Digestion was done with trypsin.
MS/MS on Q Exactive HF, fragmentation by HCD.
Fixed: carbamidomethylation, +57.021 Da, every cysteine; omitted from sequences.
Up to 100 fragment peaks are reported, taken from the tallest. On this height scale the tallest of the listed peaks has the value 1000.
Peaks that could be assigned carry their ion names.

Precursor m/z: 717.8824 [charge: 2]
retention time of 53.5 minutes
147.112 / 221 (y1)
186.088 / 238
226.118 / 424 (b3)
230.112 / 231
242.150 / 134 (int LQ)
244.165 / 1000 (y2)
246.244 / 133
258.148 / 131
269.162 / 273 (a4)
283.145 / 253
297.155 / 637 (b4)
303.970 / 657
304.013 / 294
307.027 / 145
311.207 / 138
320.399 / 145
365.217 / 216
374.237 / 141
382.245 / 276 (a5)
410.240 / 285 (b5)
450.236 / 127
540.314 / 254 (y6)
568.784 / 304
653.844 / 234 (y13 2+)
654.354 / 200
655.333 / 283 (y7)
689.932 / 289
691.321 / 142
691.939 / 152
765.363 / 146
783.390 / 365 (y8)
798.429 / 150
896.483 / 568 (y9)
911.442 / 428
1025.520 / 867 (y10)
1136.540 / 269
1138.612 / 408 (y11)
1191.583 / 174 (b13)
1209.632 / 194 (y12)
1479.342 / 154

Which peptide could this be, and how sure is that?
AGPALELQDGPAAPK - almost certain, 99%

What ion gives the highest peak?
m/z: 244.165 | Ion: y2 | Description: the last 2 residues (PK), charge 1+